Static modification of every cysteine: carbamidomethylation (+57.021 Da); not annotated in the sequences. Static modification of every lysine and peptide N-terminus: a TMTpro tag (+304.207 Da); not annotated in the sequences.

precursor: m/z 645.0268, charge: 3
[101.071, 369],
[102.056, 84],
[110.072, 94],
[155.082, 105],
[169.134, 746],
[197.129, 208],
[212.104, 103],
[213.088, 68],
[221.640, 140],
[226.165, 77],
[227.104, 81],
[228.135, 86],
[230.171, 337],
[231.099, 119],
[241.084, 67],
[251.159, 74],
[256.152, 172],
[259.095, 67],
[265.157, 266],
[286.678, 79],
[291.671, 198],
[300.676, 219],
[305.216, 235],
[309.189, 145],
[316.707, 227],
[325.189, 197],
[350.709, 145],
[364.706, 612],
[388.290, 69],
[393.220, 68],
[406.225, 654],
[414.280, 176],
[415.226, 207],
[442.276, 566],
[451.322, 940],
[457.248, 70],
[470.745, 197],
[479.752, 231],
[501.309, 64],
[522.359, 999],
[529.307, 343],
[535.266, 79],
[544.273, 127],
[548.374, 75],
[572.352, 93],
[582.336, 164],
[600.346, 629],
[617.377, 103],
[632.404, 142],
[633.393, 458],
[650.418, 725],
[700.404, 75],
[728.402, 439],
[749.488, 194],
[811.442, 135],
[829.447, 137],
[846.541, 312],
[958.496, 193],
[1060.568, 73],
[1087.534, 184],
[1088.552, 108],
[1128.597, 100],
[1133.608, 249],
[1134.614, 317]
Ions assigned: Imm-Q = 101.071, Imm-E = 102.056, Imm-H = 110.072, int PV-CO = 169.134, int PV = 197.129, int TE-H2O = 213.088, b1++ = 221.640, y1++ = 226.165, int EP = 227.104, int VQ = 228.135, int TE = 231.099, int EE-H2O = 241.084, b2-H2O++ = 256.152, int EE = 259.095, b2++ = 265.157, b3-H2O++ = 291.671, b3++ = 300.676, tag ion = 305.216, int PVQ = 325.189, b4++ = 364.706, b5-H2O++ = 406.225, a1 = 414.280, b5++ = 415.226, b1 = 442.276, y1 = 451.322, b6-H2O++ = 470.745, b6++ = 479.752, a2 = 501.309, y2 = 522.359, b2 = 529.307, b7-H2O++ = 535.266, b7++ = 544.273, a3 = 572.352, b3-H2O = 582.336, b3 = 600.346, y3-H2O = 632.404, y3-NH3 = 633.393, y3 = 650.418, a4 = 700.404, b4 = 728.402, y4 = 749.488, b5-H2O = 811.442, b5 = 829.447, y5 = 846.541, b6 = 958.496, b7 = 1087.534
Assignment: HSAQTEEPVQAK (prob. 99%)
Monoisotopic mass: 1932.0562 Da
Explained intensity: 84%
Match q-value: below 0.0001
Source protein: Pericentriolar material 1 protein (Pcm1, Q9R0L6)
Residues: 1331-1342
Protein's organism: Mus musculus
Observed mass: 1932.059 Da

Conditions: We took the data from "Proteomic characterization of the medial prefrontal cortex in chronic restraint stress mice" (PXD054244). Sample: Mus musculus. Conditions of this sample: material: medial prefrontal cortex. Proteins were digested with trypsin. The peptides were measured on Orbitrap Fusion Lumos.